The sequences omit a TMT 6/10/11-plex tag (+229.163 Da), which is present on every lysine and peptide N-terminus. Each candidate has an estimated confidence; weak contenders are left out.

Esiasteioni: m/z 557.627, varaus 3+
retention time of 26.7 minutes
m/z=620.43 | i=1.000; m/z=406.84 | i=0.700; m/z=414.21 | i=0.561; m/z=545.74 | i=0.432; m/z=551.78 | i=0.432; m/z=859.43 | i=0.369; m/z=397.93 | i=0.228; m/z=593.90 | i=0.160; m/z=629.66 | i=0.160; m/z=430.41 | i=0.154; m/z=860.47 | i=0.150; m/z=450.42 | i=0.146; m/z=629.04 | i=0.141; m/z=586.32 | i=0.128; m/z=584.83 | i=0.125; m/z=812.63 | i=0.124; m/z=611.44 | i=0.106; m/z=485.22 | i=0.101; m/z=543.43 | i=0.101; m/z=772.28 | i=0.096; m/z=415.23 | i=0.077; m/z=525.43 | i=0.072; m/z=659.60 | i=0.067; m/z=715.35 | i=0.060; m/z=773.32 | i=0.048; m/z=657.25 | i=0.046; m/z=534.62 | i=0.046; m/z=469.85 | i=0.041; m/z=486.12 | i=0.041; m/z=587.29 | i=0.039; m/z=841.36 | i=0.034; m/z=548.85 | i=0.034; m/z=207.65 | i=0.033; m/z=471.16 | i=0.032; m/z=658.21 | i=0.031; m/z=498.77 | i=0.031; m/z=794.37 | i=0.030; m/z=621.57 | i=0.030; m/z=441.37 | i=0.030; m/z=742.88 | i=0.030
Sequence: QLWDSPETAPAAR
Confidence in the match: 0.99
Modifications: only the fixed ones; Chemical formula: C71[13C]4H116N19[15N]O23; Share of listed intensity explained: 81%; Source protein: FH1/FH2 domain-containing protein 1 (FHOD1, Q9Y613); Residues: 482-494; Species: Homo sapiens; Precursor neutral mass: 1669.859 Da; Residues whose order the peaks leave open: Q1-L2, W3-D4, P10-R13
Peak assignments:
207.65	y4^2
397.93	y8-18^2
406.84	y8^2
414.21	y4
415.23	y4 isotope
430.41	b5^2
441.37	y9-18^2
450.42	y9^2
469.85	b6-18^2
471.16	b2
485.22	y5
486.12	y5 isotope
498.77	y10-18^2
543.43	b7^2
551.78	p-18^3
584.83	b8-18^2
586.32	y6
587.29	y6 isotope
593.90	b8^2
620.43	b9-18^2
629.66	b9^2
715.35	y7
772.28	b4
773.32	b4 isotope
794.37	y8-18
841.36	b5-18
859.43	b5
860.47	b5 isotope

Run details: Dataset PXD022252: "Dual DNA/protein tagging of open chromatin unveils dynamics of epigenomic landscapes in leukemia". The biological source of the sample is Homo sapiens. Sample conditions: material: nuclear lysate; extract: streptavidin enrichment of biotin-tagged chromatin proteins. Digested with trypsin. Tandem mass spectra were obtained on LTQ Orbitrap by means of CID fragmentation. The fragment scans are low resolution (about ±0.5 m/z).